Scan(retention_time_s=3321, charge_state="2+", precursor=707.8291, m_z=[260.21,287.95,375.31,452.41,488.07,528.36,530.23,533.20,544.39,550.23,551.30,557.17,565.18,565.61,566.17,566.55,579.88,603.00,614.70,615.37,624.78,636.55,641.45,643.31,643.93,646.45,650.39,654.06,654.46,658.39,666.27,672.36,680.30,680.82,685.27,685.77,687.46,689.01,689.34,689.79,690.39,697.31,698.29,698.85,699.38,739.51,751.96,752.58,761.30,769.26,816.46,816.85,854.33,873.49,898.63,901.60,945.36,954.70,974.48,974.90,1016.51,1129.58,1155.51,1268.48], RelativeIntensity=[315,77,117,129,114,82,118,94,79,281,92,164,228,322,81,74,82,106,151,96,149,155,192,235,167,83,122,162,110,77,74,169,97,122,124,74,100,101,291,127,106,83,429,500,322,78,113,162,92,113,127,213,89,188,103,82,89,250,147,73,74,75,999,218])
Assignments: y2 +IK at 260.21, y3 +D at 375.31, y4 +I at 488.07, y6 +GT at 646.45, y7 +D at 761.30, y8 +H at 898.63, b5 at 654.06, b6 +D at 769.26, b10 at 1155.51, b11 +I at 1268.48, prec-H2O^2 at 698.85
Sequence: WDTNHDGTIDIK (confidence 0.99)
Monoisotopic mass: 1413.6525 Da
Error: -6.2 ppm
Intensity explained: 27%
Bonds covered: 7 of 11
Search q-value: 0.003
Precursor neutral mass: 1413.644 Da

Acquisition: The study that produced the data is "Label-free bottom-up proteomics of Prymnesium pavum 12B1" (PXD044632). The sample was obtained from Prymnesium parvum. Conditions of this sample: strain: 12B1; material: lyophilized cell pellet; extract: tryptic peptides (urea/SDS lysate). Digestion of the proteins employed trypsin. These are CID spectra acquired on Orbitrap Fusion. The fragment scans are low resolution (about ±0.5 m/z).